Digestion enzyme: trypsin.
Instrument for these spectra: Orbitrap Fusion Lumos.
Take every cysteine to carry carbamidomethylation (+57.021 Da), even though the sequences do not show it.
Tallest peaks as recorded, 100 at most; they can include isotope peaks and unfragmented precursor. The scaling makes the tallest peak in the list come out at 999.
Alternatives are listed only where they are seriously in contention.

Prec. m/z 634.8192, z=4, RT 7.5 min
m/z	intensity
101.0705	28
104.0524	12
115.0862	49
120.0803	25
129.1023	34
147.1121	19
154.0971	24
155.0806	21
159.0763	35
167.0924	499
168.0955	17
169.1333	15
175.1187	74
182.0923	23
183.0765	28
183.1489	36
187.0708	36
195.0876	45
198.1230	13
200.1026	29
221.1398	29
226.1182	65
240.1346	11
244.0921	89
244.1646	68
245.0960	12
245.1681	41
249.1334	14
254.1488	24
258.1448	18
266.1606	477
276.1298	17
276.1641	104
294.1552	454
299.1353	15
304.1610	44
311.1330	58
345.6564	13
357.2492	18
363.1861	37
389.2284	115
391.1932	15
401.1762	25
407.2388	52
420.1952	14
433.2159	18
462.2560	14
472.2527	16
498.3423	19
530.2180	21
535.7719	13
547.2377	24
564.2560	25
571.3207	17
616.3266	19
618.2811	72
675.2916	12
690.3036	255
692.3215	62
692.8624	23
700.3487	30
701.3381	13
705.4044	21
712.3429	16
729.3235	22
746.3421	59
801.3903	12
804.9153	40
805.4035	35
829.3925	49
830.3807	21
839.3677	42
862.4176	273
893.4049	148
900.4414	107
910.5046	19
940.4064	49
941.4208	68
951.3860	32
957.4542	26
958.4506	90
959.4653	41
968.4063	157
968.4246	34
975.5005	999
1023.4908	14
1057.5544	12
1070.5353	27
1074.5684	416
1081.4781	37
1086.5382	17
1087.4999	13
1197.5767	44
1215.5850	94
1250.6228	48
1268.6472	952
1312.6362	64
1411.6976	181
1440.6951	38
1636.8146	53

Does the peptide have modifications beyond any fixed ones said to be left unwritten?
None to report.

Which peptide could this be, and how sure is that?
RVSEVEEEKEPVPQPLPSDDTR
ID confidence: almost certain, 99%
Runners-up: none

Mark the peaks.
690.3036: y6 | 1411.6976: b12 | 900.4414: y8 | 276.1641: y2 | 1215.5850: b10 | 958.4506: b8 | 175.1187: y1 | 941.4208: b8-17 | 1312.6362: b11 | 1636.8146: b14 | 829.3925: b7 | 1197.5767: b10-18 | 700.3487: b6 | 101.0705: imm(Q) | 120.0803: b2-17^2 | 616.3266: b16^3 | 1086.5382: b9 | 571.3207: b5 | 472.2527: b4 | 391.1932: y3 | 345.6564: y6^2
Apparently also in the isolation window: DAGMFQAQDER, 2+, precursor 634.27. Ions: 187.0708: b2 | 244.0921: b3 | 304.1610: y2 | 618.2811: y5 | 746.3421: y6 | 893.4049: y7 | 1081.4781: y9